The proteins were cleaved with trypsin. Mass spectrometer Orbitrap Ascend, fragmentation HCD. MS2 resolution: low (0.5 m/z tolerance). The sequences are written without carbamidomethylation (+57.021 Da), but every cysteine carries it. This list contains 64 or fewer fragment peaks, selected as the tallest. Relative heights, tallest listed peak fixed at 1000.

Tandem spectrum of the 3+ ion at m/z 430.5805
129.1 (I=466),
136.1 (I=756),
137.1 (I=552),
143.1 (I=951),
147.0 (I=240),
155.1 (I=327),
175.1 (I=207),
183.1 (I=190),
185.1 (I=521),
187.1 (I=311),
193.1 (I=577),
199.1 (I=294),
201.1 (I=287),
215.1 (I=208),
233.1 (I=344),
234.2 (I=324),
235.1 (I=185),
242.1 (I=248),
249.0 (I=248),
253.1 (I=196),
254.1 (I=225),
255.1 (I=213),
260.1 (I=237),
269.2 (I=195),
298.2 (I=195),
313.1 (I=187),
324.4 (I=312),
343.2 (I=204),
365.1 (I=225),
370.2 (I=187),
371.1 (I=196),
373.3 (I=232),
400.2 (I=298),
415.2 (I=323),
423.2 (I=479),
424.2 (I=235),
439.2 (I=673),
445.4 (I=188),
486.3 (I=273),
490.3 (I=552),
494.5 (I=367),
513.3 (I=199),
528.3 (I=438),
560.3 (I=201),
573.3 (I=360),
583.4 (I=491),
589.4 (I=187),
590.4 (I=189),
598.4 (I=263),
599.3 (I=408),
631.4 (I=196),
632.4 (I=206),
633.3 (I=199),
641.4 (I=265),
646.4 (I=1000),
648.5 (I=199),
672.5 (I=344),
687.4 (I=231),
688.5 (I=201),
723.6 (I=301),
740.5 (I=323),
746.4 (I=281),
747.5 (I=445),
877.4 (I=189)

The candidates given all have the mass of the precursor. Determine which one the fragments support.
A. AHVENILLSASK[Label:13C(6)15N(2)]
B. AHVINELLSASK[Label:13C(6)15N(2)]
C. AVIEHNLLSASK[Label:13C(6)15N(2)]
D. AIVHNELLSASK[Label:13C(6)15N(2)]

C
b and y ions that find a matching peak: 8 for A, 7 for B, 12 for C and 8 for D.

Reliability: confident
Fragment ions: 143.1 a2, 155.1 y1, 242.1 y2, 313.1 y3, 371.1 y7^2+, 400.2 y4, 439.2 y8^2+, 513.3 y5, 560.3 y10^2+, 740.5 y7, 877.4 y8